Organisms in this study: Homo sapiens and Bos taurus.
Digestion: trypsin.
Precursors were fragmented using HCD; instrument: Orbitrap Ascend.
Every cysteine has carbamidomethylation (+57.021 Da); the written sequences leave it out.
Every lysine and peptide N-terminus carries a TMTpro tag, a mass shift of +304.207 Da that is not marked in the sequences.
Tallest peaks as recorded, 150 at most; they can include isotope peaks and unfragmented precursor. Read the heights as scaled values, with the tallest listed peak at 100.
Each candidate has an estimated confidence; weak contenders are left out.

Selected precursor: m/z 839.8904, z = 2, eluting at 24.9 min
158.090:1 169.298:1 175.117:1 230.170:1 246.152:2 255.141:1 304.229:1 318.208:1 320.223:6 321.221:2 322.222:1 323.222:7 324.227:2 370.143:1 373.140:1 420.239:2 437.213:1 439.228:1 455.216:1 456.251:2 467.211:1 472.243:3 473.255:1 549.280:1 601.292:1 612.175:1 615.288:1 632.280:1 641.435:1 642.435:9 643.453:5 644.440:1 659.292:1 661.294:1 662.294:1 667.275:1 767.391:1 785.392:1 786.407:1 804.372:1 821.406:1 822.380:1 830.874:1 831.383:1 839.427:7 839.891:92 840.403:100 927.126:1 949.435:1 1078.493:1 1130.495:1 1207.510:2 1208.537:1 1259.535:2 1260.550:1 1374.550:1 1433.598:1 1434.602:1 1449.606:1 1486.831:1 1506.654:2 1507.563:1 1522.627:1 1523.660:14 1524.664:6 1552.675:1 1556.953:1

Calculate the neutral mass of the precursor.
Evaluating 2 × (m/z − 1.00728) gives 1677.766 Da.

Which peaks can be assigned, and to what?
175.117 -> y1+ +R, 246.152 -> y2+ +A, 472.243 -> y4+ +PE, 601.292 -> y5+ +E, 1130.495 -> y10+, 1259.535 -> y11+ +E, 420.239 -> b1+ +D, 549.280 -> b2+ +E, 821.406 -> b5+ +SAN, 949.435 -> b6+ +Q, 1078.493 -> b7+ +E, 1207.510 -> b8+ +E, 1433.598 -> b10+ +PE, 158.090 -> y1-NH3+, 455.216 -> y4-NH3+, 804.372 -> b5-NH3+, 830.874 -> precursor-H2O++, 831.383 -> precursor-NH3++, 839.891 -> precursor++, 1434.602 -> b10+ M+1

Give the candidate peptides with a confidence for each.
DESANQEEPEAR (confident, 99%)

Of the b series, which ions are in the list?
b1, b2, b5, b6, b7, b8 and b10.